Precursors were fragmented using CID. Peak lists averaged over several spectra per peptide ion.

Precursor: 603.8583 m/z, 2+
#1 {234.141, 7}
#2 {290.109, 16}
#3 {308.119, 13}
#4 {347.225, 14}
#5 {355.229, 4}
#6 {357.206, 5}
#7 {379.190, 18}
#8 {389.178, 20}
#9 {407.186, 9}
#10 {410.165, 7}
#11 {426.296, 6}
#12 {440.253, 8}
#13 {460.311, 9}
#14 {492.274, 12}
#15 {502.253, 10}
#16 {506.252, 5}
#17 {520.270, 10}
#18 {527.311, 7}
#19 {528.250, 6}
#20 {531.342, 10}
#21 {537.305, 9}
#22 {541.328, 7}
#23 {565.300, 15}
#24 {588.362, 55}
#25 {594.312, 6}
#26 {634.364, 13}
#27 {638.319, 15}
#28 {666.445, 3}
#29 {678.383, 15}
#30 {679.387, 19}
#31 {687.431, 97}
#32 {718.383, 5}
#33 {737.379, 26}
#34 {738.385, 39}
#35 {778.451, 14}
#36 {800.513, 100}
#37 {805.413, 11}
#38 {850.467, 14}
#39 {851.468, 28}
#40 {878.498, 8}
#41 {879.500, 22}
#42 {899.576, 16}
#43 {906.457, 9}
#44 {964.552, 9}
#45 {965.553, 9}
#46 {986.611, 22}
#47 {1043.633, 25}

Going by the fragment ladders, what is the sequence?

Given a precursor m/z of 603.8583 and a charge of 2+, the neutral mass equals 1205.702 Da.

Beginning at water plus a proton (19.018), read the y ions from the C-terminus:
y2 234.141: +215.123 = possibly K + S
y3 347.225: +113.084 = L/I
y4 460.311: +113.086 = L/I
y5 531.342: +71.031 = A
y6 588.362: +57.020 = G
y7 687.431: +99.069 = V
y8 800.513: +113.082 = L/I
y9 899.576: +99.063 = V
y10 986.611: +87.035 = S
y11 1043.633: +57.022 = G
Subtract the last y ion from the whole peptide (MH+): 163.08 = Y

The b-ion series, read from the N-terminus, with a start of 1.007 (one proton):
b(n) 308.119: +307.112 = unidentified residues
b(n) 407.186: +99.067 = V
b(n) 520.270: +113.084 = L/I

Partial sequence: YGSVLVGALL<gap 215.123>. Read L as L or I.

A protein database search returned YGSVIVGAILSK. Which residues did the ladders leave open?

- SK: calculated 215.127, observed 215.123
Whole peptide: calculated 1205.702 Da, measured 1205.702.

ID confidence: near certain
What each peak is: 800.513 = y8, 687.431 = y7, 588.362 = y6, 1043.633 = y11, 986.611 = y10, 389.178 = b4-H2O, 379.190 = a4, 290.109 = b3-H2O, 899.576 = y9, 347.225 = y3, 308.119 = b3, 492.274 = a5, 531.342 = y5, 502.253 = b5-H2O, 520.270 = b5, 407.186 = b4, 460.311 = y4, 234.141 = y2, 357.206 = internal GSVI, 355.229 = internal GAIL